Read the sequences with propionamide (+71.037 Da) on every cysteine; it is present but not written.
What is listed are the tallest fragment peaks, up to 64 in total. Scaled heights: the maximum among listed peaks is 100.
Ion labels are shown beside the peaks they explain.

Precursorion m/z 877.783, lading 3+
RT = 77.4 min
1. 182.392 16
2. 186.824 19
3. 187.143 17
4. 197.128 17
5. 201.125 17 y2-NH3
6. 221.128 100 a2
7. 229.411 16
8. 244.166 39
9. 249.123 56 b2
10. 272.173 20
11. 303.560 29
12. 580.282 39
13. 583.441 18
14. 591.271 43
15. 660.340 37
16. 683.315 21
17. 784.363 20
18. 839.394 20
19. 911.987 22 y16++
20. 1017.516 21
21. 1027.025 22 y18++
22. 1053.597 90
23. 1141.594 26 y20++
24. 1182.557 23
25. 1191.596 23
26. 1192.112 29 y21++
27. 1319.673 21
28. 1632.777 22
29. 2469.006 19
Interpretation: TFTTQETITN[Deamidated]AETAKEWFLLSAK (low)
Measured neutral mass: 2630.327 Da

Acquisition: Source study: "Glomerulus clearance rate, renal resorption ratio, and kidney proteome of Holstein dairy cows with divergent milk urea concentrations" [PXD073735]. Sample organism: Bos taurus. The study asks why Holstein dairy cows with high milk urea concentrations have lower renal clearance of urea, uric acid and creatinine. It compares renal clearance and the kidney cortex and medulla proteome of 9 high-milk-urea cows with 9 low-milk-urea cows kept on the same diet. Experimental condition: strain: German Holstein; material: kidney cortex and medulla; medium: total mixed ration, 15% crude protein. Enzyme: trypsin. Spectra were acquired on Q Exactive HF.